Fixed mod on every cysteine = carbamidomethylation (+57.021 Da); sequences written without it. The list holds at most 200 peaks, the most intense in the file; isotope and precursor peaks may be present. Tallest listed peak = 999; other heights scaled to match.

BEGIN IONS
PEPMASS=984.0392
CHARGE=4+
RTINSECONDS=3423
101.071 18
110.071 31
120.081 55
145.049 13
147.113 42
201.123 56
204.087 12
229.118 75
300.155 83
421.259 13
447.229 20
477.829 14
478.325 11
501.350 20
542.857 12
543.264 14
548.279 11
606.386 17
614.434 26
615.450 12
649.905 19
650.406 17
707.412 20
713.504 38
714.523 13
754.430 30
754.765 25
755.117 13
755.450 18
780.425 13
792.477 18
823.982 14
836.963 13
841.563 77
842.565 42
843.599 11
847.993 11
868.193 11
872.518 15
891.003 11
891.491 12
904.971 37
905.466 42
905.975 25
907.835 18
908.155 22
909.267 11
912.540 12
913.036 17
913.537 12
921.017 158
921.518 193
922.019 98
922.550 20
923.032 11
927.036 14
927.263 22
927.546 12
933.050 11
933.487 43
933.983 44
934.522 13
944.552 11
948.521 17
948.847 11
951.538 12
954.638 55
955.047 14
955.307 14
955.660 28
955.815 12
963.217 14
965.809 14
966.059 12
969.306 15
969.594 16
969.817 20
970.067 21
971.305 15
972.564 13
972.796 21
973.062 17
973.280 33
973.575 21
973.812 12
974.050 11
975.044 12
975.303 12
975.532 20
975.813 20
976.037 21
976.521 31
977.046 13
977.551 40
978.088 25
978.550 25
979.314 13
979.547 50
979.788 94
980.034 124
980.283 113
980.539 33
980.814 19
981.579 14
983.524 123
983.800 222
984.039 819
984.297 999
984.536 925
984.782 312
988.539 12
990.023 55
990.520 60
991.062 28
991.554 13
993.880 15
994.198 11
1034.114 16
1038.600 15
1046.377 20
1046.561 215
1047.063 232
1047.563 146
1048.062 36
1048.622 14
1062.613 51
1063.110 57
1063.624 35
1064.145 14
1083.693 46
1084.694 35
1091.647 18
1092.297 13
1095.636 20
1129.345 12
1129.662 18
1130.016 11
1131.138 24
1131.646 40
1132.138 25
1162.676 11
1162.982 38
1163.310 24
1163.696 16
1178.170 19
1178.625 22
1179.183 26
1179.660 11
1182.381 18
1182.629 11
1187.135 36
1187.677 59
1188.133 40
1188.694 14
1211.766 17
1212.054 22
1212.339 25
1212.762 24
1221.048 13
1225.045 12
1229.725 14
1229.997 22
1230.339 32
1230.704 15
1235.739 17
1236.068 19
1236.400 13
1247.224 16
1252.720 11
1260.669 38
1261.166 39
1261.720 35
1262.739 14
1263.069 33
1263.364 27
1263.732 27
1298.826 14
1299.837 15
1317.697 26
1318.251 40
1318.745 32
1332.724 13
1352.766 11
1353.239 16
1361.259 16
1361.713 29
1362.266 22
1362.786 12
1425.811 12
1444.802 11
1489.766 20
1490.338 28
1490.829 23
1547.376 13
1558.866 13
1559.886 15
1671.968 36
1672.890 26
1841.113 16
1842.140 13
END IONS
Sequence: DLAFTLEERQQLNIHGLLPPSFNSQEIQVLRVVK isolated at M+1 - 90%
PTMs: none
Calculated mass: 3931.1320 Da
Share of listed intensity explained: 32%
Protein's organism: Homo sapiens
Marked peaks: 101.07 imm Q, 110.07 imm H, 120.08 imm F, 147.11 y_1, 201.12 a_2, 229.12 b_2, 300.16 b_3, 421.26 int(IHGL), 447.23 b_4, 477.83 y_8 2+, 501.35 y_4, 548.28 b_5, 606.39 y_10 2+, 614.43 y_5, 649.91 y_11 2+, 650.41 y_11 2+ iso1, 713.50 y_6, 754.43 y_20 3+, 754.77 y_20 3+ iso1, 841.56 y_7, 842.57 y_7 iso1, 904.97 b_15 2+, 905.47 b_15 2+ iso1, 905.98 b_15 2+ iso2, 921.02 y_16 2+, 921.52 y_16 2+ iso1, 922.02 y_16 2+ iso2, 933.49 b_16 2+, 933.98 b_16 2+ iso1, 954.64 y_8, 977.55 y_17 2+, 979.55 precursor-NH3 4+, 990.02 b_17 2+, 990.52 b_17 2+ iso1, 1034.11 y_18 2+, 1046.56 b_18 2+, 1047.06 b_18 2+ iso1, 1047.56 b_18 2+ iso2, 1048.06 b_18 2+ iso3, 1062.61 y_19 2+, 1063.11 y_19 2+ iso1, 1083.69 y_9, 1084.69 y_9 iso1, 1131.14 y_20 2+, 1131.65 y_20 2+ iso1, 1132.14 y_20 2+ iso2, 1178.63 b_21-NH3 2+, 1179.18 y_21-NH3 2+, 1187.14 b_21 2+, 1187.68 y_21 2+, 1211.77 y_10, 1212.76 y_10 iso1, 1260.67 b_22 2+, 1261.17 b_22 2+ iso1, 1317.70 b_23 2+, 1489.77 b_26 2+, 1559.89 y_13

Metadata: Sample organism: Homo sapiens. Proteins were subjected to digestion with trypsin. Peptide fragmentation: HCD.